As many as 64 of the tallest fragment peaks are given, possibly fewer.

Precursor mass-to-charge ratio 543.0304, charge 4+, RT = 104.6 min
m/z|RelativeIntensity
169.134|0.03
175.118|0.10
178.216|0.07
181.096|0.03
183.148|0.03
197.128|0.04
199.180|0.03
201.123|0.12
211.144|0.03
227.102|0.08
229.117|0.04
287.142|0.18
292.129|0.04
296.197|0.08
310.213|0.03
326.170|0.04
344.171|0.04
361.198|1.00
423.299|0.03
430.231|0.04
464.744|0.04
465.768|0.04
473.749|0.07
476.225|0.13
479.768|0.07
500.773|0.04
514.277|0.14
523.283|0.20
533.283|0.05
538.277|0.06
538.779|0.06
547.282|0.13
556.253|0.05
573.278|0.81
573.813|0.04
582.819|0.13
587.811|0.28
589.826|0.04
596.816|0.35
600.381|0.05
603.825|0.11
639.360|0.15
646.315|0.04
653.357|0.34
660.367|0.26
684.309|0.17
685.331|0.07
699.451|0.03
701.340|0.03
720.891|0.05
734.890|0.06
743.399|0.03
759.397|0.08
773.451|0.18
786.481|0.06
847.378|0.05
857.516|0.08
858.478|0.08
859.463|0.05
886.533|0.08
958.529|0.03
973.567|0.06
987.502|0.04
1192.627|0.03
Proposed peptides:
1) VPLLHNFHSFLYQPDWR, confident, 99%
Monoisotopic mass: 2168.0956 Da; Explained intensity: 62%; Bonds covered: 12 of 16; Source protein: Squalene synthase (FDFT1, P37268); Residues: 94-110
Peak assignments:
m/z 361.198: y2
m/z 573.278: y4
m/z 596.816: b10^2
m/z 653.357: b11^2
m/z 587.811: b10-18^2
m/z 523.283: b9^2
m/z 287.142: y4^2
m/z 684.309: y5-17
m/z 514.277: b9-18^2
m/z 476.225: y3
m/z 175.118: y1
m/z 479.768: b8^2
m/z 734.890: b12^2
m/z 538.779: precursor-17^4
m/z 847.378: y6-17
m/z 556.253: y4-17
m/z 292.129: int(YQ)
m/z 197.128: b2
m/z 344.171: y2-17
m/z 1192.627: b10
m/z 169.134: a2
m/z 183.148: int(PL-28)
m/z 211.144: int(PL)
m/z 701.340: y5
m/z 310.213: b3
m/z 958.529: b8
m/z 423.299: b4
Likely interfering peptide: LSIIGEVLSR, 2+, precursor 543.83. Ions: b2 201.123, y6 660.367, y7 773.451, y8 886.533, y9 973.567

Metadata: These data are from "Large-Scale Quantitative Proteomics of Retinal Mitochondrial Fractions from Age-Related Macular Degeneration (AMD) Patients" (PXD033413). In terms of species, the sample is from Homo sapiens. Sample conditions: material: retinal pigment epithelium, organelle-enriched fraction; clinical group: early AMD (Minnesota Grading System stage 2). Proteolysis was carried out with trypsin. Measurements were performed with Orbitrap Fusion Lumos as the instrument.